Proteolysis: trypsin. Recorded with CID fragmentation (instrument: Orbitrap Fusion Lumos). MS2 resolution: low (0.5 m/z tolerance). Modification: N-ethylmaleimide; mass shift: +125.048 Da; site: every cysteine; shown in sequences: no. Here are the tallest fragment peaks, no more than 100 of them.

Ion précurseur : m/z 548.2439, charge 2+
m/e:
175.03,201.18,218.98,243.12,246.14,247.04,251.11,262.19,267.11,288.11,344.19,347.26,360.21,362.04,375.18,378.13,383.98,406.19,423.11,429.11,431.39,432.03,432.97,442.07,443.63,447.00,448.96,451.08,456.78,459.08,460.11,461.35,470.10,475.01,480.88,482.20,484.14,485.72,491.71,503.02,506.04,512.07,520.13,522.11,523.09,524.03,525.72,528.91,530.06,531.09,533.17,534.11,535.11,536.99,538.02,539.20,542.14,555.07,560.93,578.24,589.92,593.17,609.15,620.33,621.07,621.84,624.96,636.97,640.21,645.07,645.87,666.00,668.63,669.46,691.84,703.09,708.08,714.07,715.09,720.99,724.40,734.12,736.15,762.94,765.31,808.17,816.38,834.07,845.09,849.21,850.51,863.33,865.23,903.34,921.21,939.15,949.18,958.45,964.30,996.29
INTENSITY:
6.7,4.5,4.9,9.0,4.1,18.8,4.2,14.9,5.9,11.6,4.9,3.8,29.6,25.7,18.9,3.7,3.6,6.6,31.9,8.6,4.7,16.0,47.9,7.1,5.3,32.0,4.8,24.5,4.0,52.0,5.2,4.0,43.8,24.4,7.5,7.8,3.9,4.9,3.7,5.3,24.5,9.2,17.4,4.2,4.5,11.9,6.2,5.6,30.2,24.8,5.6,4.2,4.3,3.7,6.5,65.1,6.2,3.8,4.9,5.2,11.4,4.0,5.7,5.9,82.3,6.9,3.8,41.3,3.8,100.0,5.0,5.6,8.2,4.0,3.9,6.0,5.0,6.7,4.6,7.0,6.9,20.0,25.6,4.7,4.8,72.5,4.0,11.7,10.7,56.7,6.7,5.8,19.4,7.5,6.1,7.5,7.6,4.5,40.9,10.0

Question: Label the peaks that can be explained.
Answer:
y1 175.03
y2 262.19
y3 375.18
y4 506.04
y5 621.07
y6 734.12
y7 849.21
y8 964.30
b2 247.04
b3 362.04
b4 475.01
b5 589.92
b6 720.99
b7 834.07
b8 921.21
b6-H2O 703.09
a2 218.98
precursor-H2O^2 539.20

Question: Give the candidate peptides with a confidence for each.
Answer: MDDIDMLSR
Probability: 99%

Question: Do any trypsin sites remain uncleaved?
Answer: No, none.

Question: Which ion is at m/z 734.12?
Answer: At m/z 734.12: y6, corresponding to the last 6 residues (IDMLSR), charge 1+.

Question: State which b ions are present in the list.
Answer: b2, b3, b4, b5, b6, b7 and b8.